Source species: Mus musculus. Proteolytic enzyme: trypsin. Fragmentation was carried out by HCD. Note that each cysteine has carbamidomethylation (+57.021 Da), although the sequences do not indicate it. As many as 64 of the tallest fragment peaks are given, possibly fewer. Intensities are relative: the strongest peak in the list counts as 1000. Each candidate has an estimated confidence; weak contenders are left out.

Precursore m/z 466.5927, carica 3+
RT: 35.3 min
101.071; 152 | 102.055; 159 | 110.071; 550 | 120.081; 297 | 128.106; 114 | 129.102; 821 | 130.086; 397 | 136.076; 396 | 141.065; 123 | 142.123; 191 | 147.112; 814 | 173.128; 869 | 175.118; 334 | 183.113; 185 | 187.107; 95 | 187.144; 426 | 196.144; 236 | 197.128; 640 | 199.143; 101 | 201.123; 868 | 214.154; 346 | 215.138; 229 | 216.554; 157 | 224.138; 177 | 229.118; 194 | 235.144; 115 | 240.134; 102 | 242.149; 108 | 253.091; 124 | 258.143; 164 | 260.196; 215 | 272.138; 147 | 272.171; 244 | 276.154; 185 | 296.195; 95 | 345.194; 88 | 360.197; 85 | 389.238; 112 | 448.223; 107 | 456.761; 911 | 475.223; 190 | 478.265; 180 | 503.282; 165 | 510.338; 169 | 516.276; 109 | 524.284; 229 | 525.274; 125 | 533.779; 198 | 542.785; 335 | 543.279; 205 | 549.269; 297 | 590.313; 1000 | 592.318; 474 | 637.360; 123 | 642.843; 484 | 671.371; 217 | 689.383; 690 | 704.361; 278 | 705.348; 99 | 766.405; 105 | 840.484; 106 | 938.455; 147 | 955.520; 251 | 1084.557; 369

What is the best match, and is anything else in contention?
ITVEDSDKHLLK
Confidence in the match: very strong, 99%
Lower-ranked matches: -

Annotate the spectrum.
102.055 E immonium | 110.071 H immonium | 129.102 y1-H2O | 130.086 y1-NH3 | 147.112 y1 | 187.144 y3++ | 197.128 b2-H2O | 215.138 b2 | 260.196 y2 | 296.195 b3-H2O | 478.265 y8++ | 510.338 y4 | 533.779 y9-H2O++ | 542.785 y9++ | 592.318 y10++ | 642.843 y11++ | 840.484 y7 | 955.520 y8 | 1084.557 y9

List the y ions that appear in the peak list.
y1, y2, y3, y4, y7, y8, y9, y10 and y11.

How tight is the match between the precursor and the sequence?
The calculated m/z is 466.5927, so the error is +0.1 ppm.

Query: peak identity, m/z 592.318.
The signal at m/z 592.318 is annotated y10++: the last 10 residues (VEDSDKHLLK), charge 2+.